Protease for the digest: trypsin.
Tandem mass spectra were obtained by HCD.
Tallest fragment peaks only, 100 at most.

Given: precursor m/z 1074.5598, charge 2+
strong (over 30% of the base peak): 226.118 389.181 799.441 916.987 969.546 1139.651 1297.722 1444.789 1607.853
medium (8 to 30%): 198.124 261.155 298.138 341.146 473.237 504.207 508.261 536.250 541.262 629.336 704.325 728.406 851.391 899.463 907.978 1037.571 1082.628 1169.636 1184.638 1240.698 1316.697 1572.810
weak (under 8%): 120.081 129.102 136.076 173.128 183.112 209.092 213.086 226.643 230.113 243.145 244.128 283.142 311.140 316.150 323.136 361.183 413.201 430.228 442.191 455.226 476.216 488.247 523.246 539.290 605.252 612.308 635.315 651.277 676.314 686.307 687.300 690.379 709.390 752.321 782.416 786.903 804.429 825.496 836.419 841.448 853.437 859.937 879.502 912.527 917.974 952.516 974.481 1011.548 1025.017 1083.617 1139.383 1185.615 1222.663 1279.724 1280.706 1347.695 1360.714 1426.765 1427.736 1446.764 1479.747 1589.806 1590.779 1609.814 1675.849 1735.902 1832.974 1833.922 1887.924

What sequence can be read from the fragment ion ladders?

The precursor's neutral mass is 2147.105 Da, given m/z 1074.5598 and charge 2+.

y series (read from the C-terminus; start 19.018, water plus a proton):
y2 261.155: +242.137 = possibly E + L/I, or K + N
y4 473.237: +212.082 = possibly D + P
y5 629.336: +156.099 = R
y6 728.406: +99.070 = V
y7 799.441: +71.035 = A
y8 912.527: +113.086 = L/I
y9 969.546: +57.019 = G
y10 1082.628: +113.082 = L/I
y11 1139.651: +57.023 = G
y12 1240.698: +101.047 = T
y13 1297.722: +57.024 = G
y14 1444.789: +147.067 = F
y15 1607.853: +163.064 = Y
y16 1735.902: +128.049 = Q
y17 1832.974: +97.072 = P
From the last y ion to the whole peptide (MH+): 315.14 = possibly E + W

b ladder from the N-terminus, baseline proton = 1.007:
b? 316.150: +315.143 = a stretch of undetermined residues
b? 413.201: +97.051 = P
b? 541.262: +128.061 = Q
b? 704.325: +163.063 = Y
b? 851.391: +147.066 = F

From these steps alone: <gap 315.143>PQYFGTGLGLAVR<gap 212.082><gap 242.137>. Each L may be isoleucine.

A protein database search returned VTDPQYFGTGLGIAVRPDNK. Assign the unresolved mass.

- VTD: calculated 315.143, observed 315.143
- PD: calculated 212.080, observed 212.082
- NK: calculated 242.138, observed 242.137
Whole peptide: calculated 2147.101 Da, measured 2147.105.

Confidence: 0.99
Peak assignments:
| m/z | ion |
|---|---|
| 1297.72 | y13 |
| 1444.79 | y14 |
| 226.12 | int PQ |
| 916.99 | y17++ |
| 1607.85 | y15 |
| 969.55 | y9 |
| 1139.65 | y11 |
| 389.18 | int PQY |
| 799.44 | y7 |
| 1240.70 | y12 |
| 261.16 | y2 |
| 704.33 | b6 |
| 629.34 | y5 |
| 341.15 | int DPQ |
| 473.24 | y4 |
| 1082.63 | y10 |
| 541.26 | b5 |
| 907.98 | y17-H2O++ |
| 198.12 | int PQ-CO |
| 851.39 | b7 |
| 536.25 | int PQYF |
| 728.41 | y6 |
| 298.14 | b3-H2O |
| 504.21 | int DPQY |
| 1832.97 | y17 |
| 804.43 | y15++ |
| 1426.77 | y14-H2O |
| 912.53 | y8 |
| 1735.90 | y16 |
| 243.15 | y2-H2O |
| 1280.71 | y13-NH3 |
| 316.15 | b3 |
| 859.94 | y16-NH3++ |
| 244.13 | y2-NH3 |
| 413.20 | b4 |
| 442.19 | int TDPQ |
| 213.09 | int DP |
| 183.11 | b2-H2O |
| 952.52 | y9-NH3 |
| 455.23 | y4-H2O |
| 129.10 | y1-H2O |
| 612.31 | y5-NH3 |
| 120.08 | imm. F |
| 136.08 | imm. Y |
| 311.14 | int YF |
| 1025.02 | y19++ |
| 782.42 | y7-NH3 |
| 523.25 | b5-H2O |
| 173.13 | a2 |
| 283.14 | int YF-CO |
| 686.31 | b6-H2O |
| 687.30 | b6-NH3 |